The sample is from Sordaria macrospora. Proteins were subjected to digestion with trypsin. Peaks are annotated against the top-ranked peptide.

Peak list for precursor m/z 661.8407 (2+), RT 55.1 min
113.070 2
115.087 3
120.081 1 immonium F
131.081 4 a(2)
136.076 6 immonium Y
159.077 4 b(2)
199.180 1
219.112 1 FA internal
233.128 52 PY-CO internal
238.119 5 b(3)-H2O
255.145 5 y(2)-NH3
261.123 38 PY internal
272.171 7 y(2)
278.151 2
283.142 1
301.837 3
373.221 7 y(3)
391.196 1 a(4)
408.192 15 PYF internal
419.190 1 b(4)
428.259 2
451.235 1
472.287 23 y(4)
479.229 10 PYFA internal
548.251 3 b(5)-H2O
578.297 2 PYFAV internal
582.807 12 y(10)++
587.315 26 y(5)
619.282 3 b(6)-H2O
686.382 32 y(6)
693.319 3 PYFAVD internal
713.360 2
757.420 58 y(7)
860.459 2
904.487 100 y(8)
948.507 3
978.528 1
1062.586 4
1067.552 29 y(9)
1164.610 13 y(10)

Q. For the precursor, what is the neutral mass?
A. The m/z less the proton mass (1.00728), all multiplied by 2, is 1321.667 Da.

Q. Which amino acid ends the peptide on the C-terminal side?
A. It is arginine (R).

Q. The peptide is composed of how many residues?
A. 12 residues long.

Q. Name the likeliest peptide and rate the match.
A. {"GTPYFAVDVTPR": 0.99}

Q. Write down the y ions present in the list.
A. y2, y3, y4, y5, y6, y7, y8, y9 and y10.